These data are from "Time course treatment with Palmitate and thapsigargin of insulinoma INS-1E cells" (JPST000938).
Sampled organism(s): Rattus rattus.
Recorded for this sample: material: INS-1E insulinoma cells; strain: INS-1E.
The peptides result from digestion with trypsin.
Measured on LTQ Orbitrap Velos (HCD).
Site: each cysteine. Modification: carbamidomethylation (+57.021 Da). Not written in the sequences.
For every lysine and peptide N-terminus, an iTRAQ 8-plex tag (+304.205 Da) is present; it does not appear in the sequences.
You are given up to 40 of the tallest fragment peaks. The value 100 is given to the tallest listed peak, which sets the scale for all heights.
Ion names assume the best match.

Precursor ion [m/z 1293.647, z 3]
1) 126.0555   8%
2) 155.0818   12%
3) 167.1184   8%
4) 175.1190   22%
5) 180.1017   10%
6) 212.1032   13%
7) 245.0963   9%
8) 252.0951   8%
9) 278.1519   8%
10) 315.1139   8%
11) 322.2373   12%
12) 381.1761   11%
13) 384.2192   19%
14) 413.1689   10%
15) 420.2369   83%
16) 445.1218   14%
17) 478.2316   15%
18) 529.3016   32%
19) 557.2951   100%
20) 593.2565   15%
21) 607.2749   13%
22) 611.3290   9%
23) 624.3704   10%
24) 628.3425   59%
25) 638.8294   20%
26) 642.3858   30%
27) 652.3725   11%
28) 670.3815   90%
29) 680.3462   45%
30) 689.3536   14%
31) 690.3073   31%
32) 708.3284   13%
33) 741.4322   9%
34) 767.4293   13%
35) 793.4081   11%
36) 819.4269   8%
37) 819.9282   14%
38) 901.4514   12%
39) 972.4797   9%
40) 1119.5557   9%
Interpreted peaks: 175.1190 is y(1) +R; 628.3425 is y(5); 741.4322 is y(6) +L; 901.4514 is y(7) +C; 972.4797 is y(8) +A; 1119.5557 is y(9) +F; 420.2369 is b(1) +D; 557.2951 is b(2) +H; 670.3815 is b(3) +L; 767.4293 is b(4) +P; 384.2192 is b(4)(2+); 638.8294 is b(9)(2+); 689.3536 is b(10)(2+) +T; 478.2316 is y(8)-NH3(2+); 652.3725 is b(3)-H2O; 680.3462 is b(10)-H2O(2+); 793.4081 is b(12)-H2O(2+); 529.3016 is a(2); 642.3858 is a(3); 155.0818 is int PG; 212.1032 is int PN; 245.0963 is int PM(ox); 315.1139 is int CGP; 381.1761 is int PPGE; 413.1689 is int PGEE; 607.2749 is int PPPGEE
Proposed peptide: DHLPPPGEETLILM(ox)CGPPPM(ox)IQFACLPNLER
Est. probability: 90%
Modified residues: oxidation on M14 and oxidation on M20
Theoretical neutral mass: 3877.9182 Da
Explained intensity: 80%
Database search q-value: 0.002
Protein: NADH-cytochrome b5 reductase 3 (Cyb5r3, P20070)